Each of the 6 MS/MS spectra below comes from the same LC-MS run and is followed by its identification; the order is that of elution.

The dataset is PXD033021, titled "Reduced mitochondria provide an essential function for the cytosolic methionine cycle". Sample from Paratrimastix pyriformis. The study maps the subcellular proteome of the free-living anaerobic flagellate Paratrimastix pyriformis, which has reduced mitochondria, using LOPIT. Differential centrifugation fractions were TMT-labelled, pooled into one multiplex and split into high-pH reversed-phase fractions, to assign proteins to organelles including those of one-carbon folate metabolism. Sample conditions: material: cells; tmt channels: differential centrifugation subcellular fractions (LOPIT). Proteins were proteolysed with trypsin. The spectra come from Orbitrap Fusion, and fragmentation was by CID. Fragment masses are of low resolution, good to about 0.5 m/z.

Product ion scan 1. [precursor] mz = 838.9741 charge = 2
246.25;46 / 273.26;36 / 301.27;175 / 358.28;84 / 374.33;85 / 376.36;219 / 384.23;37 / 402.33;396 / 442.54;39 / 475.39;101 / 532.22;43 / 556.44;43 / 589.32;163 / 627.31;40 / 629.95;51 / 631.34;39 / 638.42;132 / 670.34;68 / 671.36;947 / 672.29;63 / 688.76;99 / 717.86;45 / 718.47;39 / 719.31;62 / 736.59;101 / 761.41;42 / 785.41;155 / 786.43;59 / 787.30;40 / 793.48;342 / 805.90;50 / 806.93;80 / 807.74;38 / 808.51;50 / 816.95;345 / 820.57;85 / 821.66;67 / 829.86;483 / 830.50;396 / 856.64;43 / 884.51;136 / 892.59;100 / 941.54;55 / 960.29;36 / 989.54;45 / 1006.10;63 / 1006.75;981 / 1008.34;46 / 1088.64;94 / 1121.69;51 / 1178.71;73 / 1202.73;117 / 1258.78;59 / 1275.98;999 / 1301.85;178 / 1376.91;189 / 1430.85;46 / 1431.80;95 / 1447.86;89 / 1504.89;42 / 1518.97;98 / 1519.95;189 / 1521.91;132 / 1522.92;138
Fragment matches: 376.36 y1 +K[TMT6plex], 475.39 y2 +V, 589.32 y3 +N, 736.59 y4 +F, 793.48 y5 +G, 892.59 y6 +V, 1006.75 y7 +N, 1121.69 y8 +D, 1178.71 y9 +G, 1275.98 y10 +P, 638.42 y10 2+, 1376.91 y11 +T, 688.76 y11 2+, 301.27 b1 +[TMT6plex]-A, 402.33 b2 +T, 556.44 b4 +PG, 671.36 b5 +D, 785.41 b6 +N, 884.51 b7 +V, 941.54 b8 +G, 1088.64 b9 +F, 1202.73 b10 +N, 1301.85 b11 +V, 358.28 y1-H2O, 718.47 y4-H2O, 989.54 y7-NH3, 1258.78 y10-NH3, 384.23 b2-H2O, 273.26 a1, 374.33 a2, 856.64 a7, 829.86 parent-H2O 2+, 672.29 b5 M+1, 786.43 b6 M+1
Peptide: [TMT6plex]-ATPGDNVGFNVK[TMT6plex] (secure, 99%)
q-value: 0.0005 | Precursor neutral mass: 1675.934 Da

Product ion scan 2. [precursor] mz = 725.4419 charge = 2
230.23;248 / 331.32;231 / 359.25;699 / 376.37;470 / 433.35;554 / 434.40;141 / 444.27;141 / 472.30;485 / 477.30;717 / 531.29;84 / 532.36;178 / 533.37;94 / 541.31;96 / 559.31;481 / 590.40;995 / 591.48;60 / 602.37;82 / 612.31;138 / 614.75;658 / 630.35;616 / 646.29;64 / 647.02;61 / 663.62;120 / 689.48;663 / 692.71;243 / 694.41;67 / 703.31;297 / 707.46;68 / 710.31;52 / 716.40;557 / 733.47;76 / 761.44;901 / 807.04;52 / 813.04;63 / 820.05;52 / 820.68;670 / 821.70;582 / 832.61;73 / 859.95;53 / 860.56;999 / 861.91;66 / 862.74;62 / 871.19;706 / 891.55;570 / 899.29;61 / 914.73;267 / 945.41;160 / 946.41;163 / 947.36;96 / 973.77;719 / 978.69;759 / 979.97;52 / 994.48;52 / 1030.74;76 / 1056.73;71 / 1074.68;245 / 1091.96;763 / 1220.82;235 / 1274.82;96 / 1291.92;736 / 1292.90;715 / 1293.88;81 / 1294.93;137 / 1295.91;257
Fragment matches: 376.37 y1 +K[TMT6plex], 477.30 y2 +T, 590.40 y3 +L, 689.48 y4 +V, 820.68 y5 +M, 891.55 y6 +A, 978.69 y7 +S, 1091.96 y8 +L, 359.25 b1 +[TMT6plex]-E, 472.30 b2 +L, 559.31 b3 +S, 630.35 b4 +A, 761.44 b5 +M, 860.56 b6 +V, 973.77 b7 +L, 1074.68 b8 +T, 541.31 b3-H2O, 612.31 b4-H2O, 1056.73 b8-H2O, 331.32 a1, 444.27 a2, 531.29 a3, 602.37 a4, 733.47 a5, 832.61 a6, 716.40 parent-H2O 2+, 591.48 y3 M+1
Peptide: [TMT6plex]-ELSAMVLTK[TMT6plex] (secure, 99%)
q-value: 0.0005 | Protein match: Luminal-binding protein 4 (PAPYR_3039, A0ABQ8UTB7) | Location: 249-257 | Precursor neutral mass: 1448.869 Da

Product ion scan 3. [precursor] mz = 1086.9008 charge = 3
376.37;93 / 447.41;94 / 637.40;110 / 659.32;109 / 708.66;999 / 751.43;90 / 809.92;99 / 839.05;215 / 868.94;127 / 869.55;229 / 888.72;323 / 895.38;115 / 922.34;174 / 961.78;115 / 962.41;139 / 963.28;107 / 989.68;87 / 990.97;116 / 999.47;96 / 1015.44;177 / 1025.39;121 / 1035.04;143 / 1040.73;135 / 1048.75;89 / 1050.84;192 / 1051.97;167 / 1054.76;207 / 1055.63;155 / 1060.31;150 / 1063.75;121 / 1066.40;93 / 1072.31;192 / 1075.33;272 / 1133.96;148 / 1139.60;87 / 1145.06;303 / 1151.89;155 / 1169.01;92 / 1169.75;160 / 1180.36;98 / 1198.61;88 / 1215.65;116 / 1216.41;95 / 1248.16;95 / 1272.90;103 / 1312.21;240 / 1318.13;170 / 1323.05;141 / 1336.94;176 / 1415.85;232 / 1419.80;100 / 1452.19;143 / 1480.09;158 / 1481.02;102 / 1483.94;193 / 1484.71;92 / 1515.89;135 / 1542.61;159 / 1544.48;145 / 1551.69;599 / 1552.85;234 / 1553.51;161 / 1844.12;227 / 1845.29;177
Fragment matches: 376.37 y1 +K[TMT6plex], 447.41 y2 +A, 637.40 y3 +W[Trp->Kynurenin], 751.43 y4 +N, 1050.84 y8, 1151.89 y9 +T, 1336.94 y11 +GQ, 1483.94 y12 +F, 1844.12 y15 +NFV, 1180.36 y19 2+, 1480.09 y25 2+, 1415.85 b11, 708.66 b11 2+, 839.05 b13 2+ +NF, 888.72 b14 2+ +V, 962.41 b15 2+ +F, 990.97 b16 2+ +G, 1054.76 b17 2+ +Q, 1133.96 b19 2+ +TG, 1272.90 a10, 1845.29 y15 M+1
Peptide: [TMT6plex]-AGPFGQIFRPDNFVFGQTGAGNNW[Trp->Kynurenin]AK[TMT6plex] (probable, 90%)
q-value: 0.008 | Precursor neutral mass: 3257.681 Da

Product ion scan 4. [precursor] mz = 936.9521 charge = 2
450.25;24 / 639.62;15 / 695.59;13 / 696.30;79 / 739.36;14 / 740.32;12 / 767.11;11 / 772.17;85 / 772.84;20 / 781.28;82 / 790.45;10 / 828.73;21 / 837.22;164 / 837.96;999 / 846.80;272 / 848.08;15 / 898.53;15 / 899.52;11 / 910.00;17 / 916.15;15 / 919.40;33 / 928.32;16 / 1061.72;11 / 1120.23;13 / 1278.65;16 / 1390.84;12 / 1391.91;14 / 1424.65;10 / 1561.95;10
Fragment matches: 450.25 b2 +[TMT6plex]-GY
Peptide: [TMT6plex]-GYPGYMYTDLSTIY (probable, 90%)
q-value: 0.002 | Protein match: Vacuolar proton pump subunit B (PAPYR_10012, A0ABQ8U8N5) | Location: 279-292 | Precursor neutral mass: 1871.890 Da

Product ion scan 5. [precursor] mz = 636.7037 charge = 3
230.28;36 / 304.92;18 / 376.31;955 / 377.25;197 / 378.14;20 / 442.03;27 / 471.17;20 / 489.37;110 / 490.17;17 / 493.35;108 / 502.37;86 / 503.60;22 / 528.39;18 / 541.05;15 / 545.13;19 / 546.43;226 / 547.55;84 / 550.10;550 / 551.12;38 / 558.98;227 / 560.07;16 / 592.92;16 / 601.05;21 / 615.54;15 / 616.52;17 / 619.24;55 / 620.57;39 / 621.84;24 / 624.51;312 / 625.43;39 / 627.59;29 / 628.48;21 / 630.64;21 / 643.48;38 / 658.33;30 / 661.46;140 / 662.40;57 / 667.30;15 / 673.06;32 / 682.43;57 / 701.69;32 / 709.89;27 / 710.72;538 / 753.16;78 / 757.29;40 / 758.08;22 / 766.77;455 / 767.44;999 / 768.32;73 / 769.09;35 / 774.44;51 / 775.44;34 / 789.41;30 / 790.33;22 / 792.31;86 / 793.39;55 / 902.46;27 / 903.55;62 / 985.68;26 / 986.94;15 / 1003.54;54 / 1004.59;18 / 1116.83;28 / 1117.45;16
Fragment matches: 376.31 y1 +K[TMT6plex], 489.37 y2 +I, 546.43 y3 +G, 661.46 y4 +D, 792.31 y5 +M, 658.33 b4, 789.41 b5 +M, 902.46 b6 +L, 1003.54 b7 +T, 502.37 b7 2+, 558.98 b8 2+ +L, 624.51 b9 2+ +M, 710.72 b11 2+ +DG, 766.77 b12 2+ +I, 643.48 y4-H2O, 493.35 b7-H2O 2+, 550.10 b8-H2O 2+, 377.25 y1 M+1, 490.17 y2 M+1, 547.55 y3 M+1, 662.40 y4 M+1, 793.39 y5 M+1, 1004.59 b7 M+1
Peptide: [TMT6plex]-IVSQ[Deamidated]MLTLMDGIK[TMT6plex] (probable, 95%)
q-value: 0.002 | Protein match: Cell division control protein 48 E (PAPYR_6990, A0ABQ8UE22) | Location: 390-402 | Precursor neutral mass: 1907.089 Da

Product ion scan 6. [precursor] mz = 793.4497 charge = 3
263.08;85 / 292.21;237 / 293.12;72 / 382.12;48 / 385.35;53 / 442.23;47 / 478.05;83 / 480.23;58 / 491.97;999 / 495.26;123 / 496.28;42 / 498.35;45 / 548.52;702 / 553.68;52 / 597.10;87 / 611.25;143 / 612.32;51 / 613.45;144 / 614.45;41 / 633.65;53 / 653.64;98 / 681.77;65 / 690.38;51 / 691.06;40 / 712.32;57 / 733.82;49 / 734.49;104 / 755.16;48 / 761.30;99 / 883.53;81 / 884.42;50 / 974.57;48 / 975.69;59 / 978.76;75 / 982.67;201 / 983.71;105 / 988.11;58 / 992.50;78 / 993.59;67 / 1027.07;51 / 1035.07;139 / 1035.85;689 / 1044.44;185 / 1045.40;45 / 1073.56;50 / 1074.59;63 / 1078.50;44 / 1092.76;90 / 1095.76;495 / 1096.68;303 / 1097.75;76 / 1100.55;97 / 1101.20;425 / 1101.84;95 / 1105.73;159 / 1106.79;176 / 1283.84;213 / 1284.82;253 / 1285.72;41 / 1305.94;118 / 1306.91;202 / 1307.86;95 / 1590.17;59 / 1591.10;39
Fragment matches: 292.21 y2 +IC[Carbamidomethyl], 1073.56 y10, 1283.84 y12 +PI, 613.45 b4, 385.35 b6 2+ +VG, 883.53 b7 +N, 982.67 b8 +V, 491.97 b8 2+, 1095.76 b9 +L, 548.52 b9 2+, 597.10 b10 2+ +P, 1305.94 b11 +I, 653.64 b11 2+, 1590.17 b14 +GNL, 1044.44 b19 2+, 1100.55 b20 2+ +I, 978.76 b18-H2O 2+, 614.45 b4 M+1, 884.42 b7 M+1, 983.71 b8 M+1, 1096.68 b9 M+1, 1591.10 b14 M+1
Peptide: [TMT6plex]-AQLAVGNVLPIGNLPEGTIIC[Carbamidomethyl] (probable, 90%)
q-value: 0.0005 | Protein match: 60S ribosomal protein L8-3 (PAPYR_2809, A0ABQ8UP62) | Location: 587-607 | Precursor neutral mass: 2377.327 Da